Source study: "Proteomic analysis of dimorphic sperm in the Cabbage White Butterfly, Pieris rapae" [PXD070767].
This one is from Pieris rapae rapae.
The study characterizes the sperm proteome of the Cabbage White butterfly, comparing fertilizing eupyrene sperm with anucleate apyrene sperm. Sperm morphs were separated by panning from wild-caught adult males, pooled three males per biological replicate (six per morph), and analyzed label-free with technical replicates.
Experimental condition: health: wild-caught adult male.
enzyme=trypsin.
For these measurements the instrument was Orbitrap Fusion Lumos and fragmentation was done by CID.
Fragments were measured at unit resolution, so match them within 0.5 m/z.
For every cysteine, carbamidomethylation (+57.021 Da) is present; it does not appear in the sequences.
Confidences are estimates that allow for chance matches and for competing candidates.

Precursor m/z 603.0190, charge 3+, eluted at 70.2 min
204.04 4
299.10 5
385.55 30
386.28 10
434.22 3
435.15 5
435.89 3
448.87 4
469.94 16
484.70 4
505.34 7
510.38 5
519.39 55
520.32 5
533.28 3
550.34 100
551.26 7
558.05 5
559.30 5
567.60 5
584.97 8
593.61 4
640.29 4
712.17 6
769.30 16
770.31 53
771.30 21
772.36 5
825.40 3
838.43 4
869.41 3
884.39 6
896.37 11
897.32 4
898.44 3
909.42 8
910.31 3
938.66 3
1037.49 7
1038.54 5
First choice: VAKPTLSQIVPVN[Deamidated]GNLR - moderate, 65%; alternatively VAKPTLSQIVPVNGN[Deamidated]LR - very weak, 10%
These differ only in where the modification sits.
Precursor neutral mass: 1806.035 Da
Peaks accounted for for the first candidate: 770.31 y7, 385.55 y7^2, 869.41 y8, 435.15 y8^2, 299.10 b3, 825.40 b8, 938.66 b9, 469.94 b9^2, 1037.49 b10, 519.39 b10^2, 771.30 y7 iso1, 1038.54 b10 iso1